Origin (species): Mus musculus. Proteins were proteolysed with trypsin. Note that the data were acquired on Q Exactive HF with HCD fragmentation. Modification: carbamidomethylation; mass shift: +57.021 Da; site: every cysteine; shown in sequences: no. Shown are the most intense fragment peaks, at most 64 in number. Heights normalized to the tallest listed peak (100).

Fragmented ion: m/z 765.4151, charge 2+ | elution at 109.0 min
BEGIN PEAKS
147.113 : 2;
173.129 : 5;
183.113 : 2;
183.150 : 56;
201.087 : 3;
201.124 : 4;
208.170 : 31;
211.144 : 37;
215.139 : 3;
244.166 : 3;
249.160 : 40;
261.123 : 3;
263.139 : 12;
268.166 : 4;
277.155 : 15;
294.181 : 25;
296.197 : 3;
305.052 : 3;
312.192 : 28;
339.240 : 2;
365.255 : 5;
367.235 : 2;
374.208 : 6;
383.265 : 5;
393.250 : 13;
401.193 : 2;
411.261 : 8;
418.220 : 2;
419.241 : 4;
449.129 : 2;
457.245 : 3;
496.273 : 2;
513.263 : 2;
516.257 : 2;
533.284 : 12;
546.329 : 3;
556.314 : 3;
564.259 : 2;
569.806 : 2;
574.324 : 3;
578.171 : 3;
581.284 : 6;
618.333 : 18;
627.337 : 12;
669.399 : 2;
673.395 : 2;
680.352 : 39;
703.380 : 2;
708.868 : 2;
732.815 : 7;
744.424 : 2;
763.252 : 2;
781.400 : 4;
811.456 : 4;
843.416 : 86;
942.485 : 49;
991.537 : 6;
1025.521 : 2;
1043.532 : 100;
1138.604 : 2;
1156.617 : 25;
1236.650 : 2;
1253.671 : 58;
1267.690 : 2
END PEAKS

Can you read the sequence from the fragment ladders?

The precursor appears at m/z 765.4151 with charge 2+; its neutral mass is 1528.816 Da.

Start at 19.018 (water plus a proton) and follow the y series from the C-terminus:
y2 263.139: +244.121 = perhaps F + P, or L/I + M (order unknown)
y3 419.241: +156.102 = R
y4 533.284: +114.043 = N
y5 680.352: +147.068 = F
y6 843.416: +163.064 = Y
y7 942.485: +99.069 = V
y8 1043.532: +101.047 = T
y9 1156.617: +113.085 = L/I
y10 1253.671: +97.054 = P
From the last y ion up to MH+: 276.15 = perhaps L/I + Y (order unknown)

b series, N-terminal residue first, counted from a proton (1.007):
b2 277.155: +276.148 = perhaps L/I + Y (order unknown)
b3 374.208: +97.053 = P
b(n) 1267.690: +893.482 = an unresolved gap
What is left from the last b ion to MH+ less water: 244.12 = perhaps F + P, or L/I + M (order unknown)

What the steps support is [gap 276.148]PLTVYFNR[gap 244.121]; they leave the rest open. Leu and Ile weigh the same, so both are written L.

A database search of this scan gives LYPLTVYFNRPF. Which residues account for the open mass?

276.148: LY, 276.147 by calculation
244.121: PF, 244.121 by calculation
The peptide's calculated mass is 1528.808 Da.

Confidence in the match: 0.99
Ion assignments: int. TV-CO 173.129, int. TV-H2O 183.113, int. PL-CO 183.150, int. TV 201.124, int. PL 211.144, int. LT 215.139, a2+ 249.160, int. YP 261.123, y2+ 263.139, b2+ 277.155, int. PLT-H2O 294.181, int. PLT 312.192, b3+ 374.208, int. PLTV 411.261, int. FNR 418.220, y3+ 419.241, y8-H2O++ 513.263, y4-NH3+ 516.257, y4+ 533.284, y9-H2O++ 569.806, int. PLTVY 574.324, int. YFNR 581.284, y10-H2O++ 618.333, y10++ 627.337, b6-H2O+ 669.399, y5+ 680.352, y11++ 708.868, y6+ 843.416, y7+ 942.485, y8-H2O+ 1025.521, y8+ 1043.532, y9-H2O+ 1138.604, y9+ 1156.617, y10-NH3+ 1236.650, y10+ 1253.671, b10+ 1267.690